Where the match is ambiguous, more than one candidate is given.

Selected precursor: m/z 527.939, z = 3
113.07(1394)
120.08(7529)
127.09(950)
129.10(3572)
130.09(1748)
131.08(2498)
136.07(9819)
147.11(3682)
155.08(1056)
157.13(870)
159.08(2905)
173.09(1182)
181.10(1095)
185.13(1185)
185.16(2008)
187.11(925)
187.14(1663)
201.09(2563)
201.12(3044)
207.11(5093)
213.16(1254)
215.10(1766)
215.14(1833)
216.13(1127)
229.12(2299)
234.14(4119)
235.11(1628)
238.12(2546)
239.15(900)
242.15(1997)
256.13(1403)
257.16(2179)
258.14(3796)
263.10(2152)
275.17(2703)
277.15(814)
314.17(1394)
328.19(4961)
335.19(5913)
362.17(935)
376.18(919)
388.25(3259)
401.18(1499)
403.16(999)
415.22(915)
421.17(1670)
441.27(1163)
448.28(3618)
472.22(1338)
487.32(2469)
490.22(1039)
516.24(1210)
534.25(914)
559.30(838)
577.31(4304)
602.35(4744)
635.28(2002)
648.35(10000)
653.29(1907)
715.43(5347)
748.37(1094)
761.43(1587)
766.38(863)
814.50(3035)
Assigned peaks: y1 147.11, y2 234.14, y3 335.19, y4 448.28, y5 577.31, y6 648.35, y7 761.43, b2 159.08, b4 421.17, b5 534.25, y1-H2O 129.10, y1-NH3 130.09, y2-H2O 216.13, y5-H2O 559.30, b4-H2O 403.16, b5-H2O 516.24, a2 131.08, internal LAE 314.17, internal FDI 376.18, internal TLAE 415.22, Imm-F 120.08
Best hit: GTFDIADTLAEITSK - confident
Mods: none; Molecular formula: C69H112N16O26; Backbone bonds with an ion: 10 of 14; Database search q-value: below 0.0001; Source protein: Phosphoglycerate kinase (PANT1444_LOCUS16923, A0A7S0F4H3); Location: 369-383; Taxon: Phaeocystis antarctica; Neutral mass: 1580.795 Da

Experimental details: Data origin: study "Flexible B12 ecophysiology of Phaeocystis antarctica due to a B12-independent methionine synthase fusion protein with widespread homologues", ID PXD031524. Sample organism: Phaeocystis antarctica. Protein cleavage by trypsin. Spectra were acquired on Q Exactive.